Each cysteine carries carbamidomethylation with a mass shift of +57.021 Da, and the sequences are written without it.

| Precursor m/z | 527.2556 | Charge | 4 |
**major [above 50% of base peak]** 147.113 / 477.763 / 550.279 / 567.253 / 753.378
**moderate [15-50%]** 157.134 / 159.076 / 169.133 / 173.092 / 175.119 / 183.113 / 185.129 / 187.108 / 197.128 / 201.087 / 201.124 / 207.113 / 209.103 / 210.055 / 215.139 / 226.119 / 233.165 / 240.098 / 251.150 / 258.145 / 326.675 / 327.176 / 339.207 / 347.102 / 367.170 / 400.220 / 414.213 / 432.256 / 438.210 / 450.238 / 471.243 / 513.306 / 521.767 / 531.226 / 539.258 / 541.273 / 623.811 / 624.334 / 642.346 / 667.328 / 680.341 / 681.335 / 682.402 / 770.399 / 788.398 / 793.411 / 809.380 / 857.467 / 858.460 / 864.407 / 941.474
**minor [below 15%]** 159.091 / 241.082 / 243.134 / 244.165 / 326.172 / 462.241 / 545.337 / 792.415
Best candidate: IAICGEESFGTGSDHIREK
Probability: 99%
Modified residues: only the fixed ones; Calculated mass: 2104.9848 Da; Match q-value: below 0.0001; Protein match: phosphoglucomutase (alpha-D-glucose-1,6-bisphosphate-dependent) (pgm-1, Q21742); Protein positions: 377-395; Organism: Caenorhabditis elegans
Ion assignments: 147.113 y1, 157.134 a2, 185.129 b2, 258.145 y2-18, 347.102 int CGE, 432.256 y3, 462.241 y8-18^2, 471.243 y8^2, 521.767 y9^2, 541.273 y10-18^2, 545.337 y4, 550.279 y10^2, 623.811 y11^2, 667.328 y12^2, 682.402 y5, 941.474 y8

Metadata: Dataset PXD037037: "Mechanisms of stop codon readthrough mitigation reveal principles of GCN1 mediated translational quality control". Organisms in this study: Caenorhabditis elegans and Homo sapiens. Proteins were proteolysed with trypsin. Tandem mass spectra were obtained on Q Exactive HF by means of HCD fragmentation.